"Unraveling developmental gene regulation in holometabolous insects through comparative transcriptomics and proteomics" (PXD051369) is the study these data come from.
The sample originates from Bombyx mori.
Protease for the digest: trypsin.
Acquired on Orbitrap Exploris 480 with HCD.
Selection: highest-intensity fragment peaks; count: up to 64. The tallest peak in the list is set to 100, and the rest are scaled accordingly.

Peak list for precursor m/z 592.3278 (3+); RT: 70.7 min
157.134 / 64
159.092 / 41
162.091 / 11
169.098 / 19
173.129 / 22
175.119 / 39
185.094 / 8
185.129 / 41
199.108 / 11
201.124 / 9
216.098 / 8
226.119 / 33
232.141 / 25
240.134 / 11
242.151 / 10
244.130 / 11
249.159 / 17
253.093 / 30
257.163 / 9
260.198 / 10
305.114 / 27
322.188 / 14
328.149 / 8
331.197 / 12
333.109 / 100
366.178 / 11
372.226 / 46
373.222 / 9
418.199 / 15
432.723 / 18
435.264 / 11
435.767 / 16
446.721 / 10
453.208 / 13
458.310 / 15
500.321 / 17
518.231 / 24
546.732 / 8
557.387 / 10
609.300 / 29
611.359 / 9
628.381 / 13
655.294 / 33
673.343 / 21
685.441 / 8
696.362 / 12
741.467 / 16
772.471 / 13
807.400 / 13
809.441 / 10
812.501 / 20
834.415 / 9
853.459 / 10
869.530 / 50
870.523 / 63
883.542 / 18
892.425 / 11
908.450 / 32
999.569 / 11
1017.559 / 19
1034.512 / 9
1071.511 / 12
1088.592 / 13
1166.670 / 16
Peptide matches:
  [+57.0215]-VSIHDPWAALQKPQK, 0.50
  VSIH[+57.0215]DPWAALQKPQK, 0.15
The site of the modification is ambiguous.
Assigned peaks for the first candidate: 159.092 immonium W | 226.119 b2-H2O | 242.151 y4-NH3^2+ | 244.130 b2 | 257.163 y2-H2O | 366.178 int IHD | 372.226 y3 | 446.721 b7^2+ | 453.208 int SIHD | 500.321 y4 | 609.300 b5 | 611.359 y5-NH3 | 628.381 y5 | 741.467 y6 | 812.501 y7 | 883.542 y8 | 892.425 b7 | 1034.512 b9 | 1166.670 y10